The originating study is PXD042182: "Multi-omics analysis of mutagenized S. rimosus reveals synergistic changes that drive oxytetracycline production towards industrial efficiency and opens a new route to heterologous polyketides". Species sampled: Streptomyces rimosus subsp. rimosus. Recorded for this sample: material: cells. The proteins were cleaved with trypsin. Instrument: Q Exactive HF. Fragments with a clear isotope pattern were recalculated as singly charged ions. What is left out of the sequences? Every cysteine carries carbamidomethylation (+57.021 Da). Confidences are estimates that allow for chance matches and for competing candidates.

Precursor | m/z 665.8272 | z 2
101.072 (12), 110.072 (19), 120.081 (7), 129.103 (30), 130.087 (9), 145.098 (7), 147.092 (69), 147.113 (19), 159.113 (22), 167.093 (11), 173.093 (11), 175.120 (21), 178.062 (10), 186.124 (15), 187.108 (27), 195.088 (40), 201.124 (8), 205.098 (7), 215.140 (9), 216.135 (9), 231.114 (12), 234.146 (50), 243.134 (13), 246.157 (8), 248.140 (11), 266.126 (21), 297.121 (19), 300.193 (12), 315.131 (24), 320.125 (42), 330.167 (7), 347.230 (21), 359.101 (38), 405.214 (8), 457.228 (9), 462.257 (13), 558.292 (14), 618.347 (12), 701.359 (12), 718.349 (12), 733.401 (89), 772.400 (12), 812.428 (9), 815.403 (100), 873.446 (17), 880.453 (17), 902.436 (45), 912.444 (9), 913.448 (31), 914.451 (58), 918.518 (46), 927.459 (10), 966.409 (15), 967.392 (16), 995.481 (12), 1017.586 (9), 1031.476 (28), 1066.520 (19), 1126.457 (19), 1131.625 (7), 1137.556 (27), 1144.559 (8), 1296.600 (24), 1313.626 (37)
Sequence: SVIESPGGTGAEAR
Certainty: 90%
Molecular formula: C54H91N17O22
Calculated mass: 1329.6525 Da
Backbone bonds with an ion: 7 of 13
Species: Streptomyces rimosus
Assignments: 175.120 y1+ | 246.157 y2+ | 718.349 y8+ | 815.403 y9+ | 902.436 y10+ | 1031.476 y11+ | 1144.559 y12+ | 187.108 b2+ | 300.193 b3+ | 159.113 a2+ | 330.167 internal IES